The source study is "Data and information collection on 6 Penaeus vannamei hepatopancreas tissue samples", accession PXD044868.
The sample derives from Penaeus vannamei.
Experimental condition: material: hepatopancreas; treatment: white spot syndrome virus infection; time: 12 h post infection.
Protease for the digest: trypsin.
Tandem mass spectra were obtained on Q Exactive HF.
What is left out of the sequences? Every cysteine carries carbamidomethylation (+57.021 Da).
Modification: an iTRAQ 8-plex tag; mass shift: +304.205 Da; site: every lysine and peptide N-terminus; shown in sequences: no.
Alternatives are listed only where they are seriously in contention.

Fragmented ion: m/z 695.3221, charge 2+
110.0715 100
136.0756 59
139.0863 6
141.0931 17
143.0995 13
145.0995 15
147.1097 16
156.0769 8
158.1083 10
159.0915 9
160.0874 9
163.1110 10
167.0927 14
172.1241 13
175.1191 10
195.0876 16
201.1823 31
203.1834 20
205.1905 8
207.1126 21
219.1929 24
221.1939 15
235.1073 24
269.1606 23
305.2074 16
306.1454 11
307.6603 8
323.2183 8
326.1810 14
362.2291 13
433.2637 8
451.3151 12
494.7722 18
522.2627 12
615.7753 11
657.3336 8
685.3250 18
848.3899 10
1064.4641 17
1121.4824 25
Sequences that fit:
* GCYYTDGHL: 99%
Modified residues: only the fixed ones | Formula: C54[13C]7H88N15[15N]O19S | Theoretical neutral mass: 1388.6338 Da | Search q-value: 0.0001 | Measured neutral mass: 1388.630 Da | Cleavage: one end was not made by the enzyme | Order not shown by the fragments: T5-D6, H8-L9
Peak annotations: 110.0715 = Imm-H; 136.0756 = Imm-Y; 167.0927 = int. GH-CO; 195.0876 = int. GH; 269.1606 = y2+; 326.1810 = y3+; 362.2291 = b1+; 522.2627 = b2+; 657.3336 = a3+; 685.3250 = b3+; 848.3899 = b4+; 1064.4641 = b6+; 1121.4824 = b7+